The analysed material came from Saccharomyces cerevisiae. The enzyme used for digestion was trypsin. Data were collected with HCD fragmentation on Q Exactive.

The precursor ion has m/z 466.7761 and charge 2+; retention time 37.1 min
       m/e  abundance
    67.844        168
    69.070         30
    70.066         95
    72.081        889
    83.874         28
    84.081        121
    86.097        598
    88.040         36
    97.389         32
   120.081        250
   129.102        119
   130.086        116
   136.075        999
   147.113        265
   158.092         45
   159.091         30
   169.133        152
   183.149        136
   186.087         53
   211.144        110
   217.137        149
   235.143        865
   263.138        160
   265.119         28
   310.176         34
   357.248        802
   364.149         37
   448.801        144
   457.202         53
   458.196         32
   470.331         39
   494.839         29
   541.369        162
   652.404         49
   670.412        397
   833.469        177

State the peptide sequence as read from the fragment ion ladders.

Precursor neutral mass is 931.538 Da (m/z 466.7761, charge state 2+).

Beginning at water plus a proton (19.018), read the y ions from the C-terminus:
y1 147.113: +128.095 = K
y3 357.248: +210.135 = a gap that may be L/I + P (this step gives no order)
y4 470.331: +113.083 = L/I
y5 541.369: +71.038 = A
y6 670.412: +129.043 = E
y7 833.469: +163.057 = Y
From the end of the y ladder to the whole peptide (MH+): 99.08 = V

So far the sequence reads VYEAL[210.135 Da]K, with masses in place of the unread parts. I and L are not distinguished.

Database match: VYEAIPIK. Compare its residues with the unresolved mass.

210.135 Da is PI, whose residues add up to 210.137.
Its calculated mass is 931.538 Da, and the precursor gives 931.538.

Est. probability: 99%
Fragment assignments: imm. P 70.066, imm. V 72.081, imm. K-NH3 84.081, imm. L/I 86.097, y1-H2O 129.102, y1-NH3 130.086, imm. Y 136.075, y1 147.113, internal IP-CO 183.149, internal IP 211.144, a2 235.143, b2 263.138, y3 357.248, internal YEA 364.149, y4 470.331, y5 541.369, y6-H2O 652.404, y6 670.412, y7 833.469